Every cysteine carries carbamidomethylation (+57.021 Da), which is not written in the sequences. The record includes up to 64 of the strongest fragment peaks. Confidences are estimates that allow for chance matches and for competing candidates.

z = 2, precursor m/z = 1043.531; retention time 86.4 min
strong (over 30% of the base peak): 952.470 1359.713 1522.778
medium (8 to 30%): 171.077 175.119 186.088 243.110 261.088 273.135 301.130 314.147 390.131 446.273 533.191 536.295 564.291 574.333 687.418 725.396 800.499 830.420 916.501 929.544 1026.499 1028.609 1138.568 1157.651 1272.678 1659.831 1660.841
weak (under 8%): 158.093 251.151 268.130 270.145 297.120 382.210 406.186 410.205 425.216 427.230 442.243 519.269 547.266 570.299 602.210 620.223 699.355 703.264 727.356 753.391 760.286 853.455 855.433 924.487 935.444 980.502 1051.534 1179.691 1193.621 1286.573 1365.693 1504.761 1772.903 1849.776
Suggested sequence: NAGALHYSDEVEIIQGLTR
Certainty: 99%
Modified residues: none | Protein: Collagen alpha-1(VI) chain (COL6A1, P12109) | Precursor neutral mass: 2085.047 Da | Order taken from the database: N1-A2, G16-T18
Peak assignments: y1+ (175.12); y4+ (446.27); y5+ (574.33); y6+ (687.42); y7+ (800.50); y8+ (929.54); y9+ (1028.61); y10+ (1157.65); y11+ (1272.68); y12+ (1359.71); y13+ (1522.78); y14+ (1659.83); y14++ (830.42); y15+ (1772.90); b2+ (186.09); b3+ (243.11); b4+ (314.15); b5+ (427.23); b6+ (564.29); b7+ (727.36); b12+ (1286.57); y13-H2O+ (1504.76); b4-NH3+ (297.12); b5-NH3+ (410.21); b6-NH3+ (547.27); a2+ (158.09); a6+ (536.30); a7+ (699.36); LH internal (251.15); HY-CO internal (273.14); HY internal (301.13); y14+ iso1 (1660.84)

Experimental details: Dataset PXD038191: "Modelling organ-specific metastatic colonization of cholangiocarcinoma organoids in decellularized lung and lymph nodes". Species: Homo sapiens. Decellularized scaffolds homogenized, reduced, alkylated, PNGase F and trypsin digested, C18 stage-tip desalted; nanoLC 90 min gradient, Orbitrap Fusion Lumos, HCD data-dependent acquisition, label-free. Sample details: material: decellularized lung tissue. Digestion was done with trypsin. Spectra from Orbitrap Fusion Lumos, fragmentation method HCD.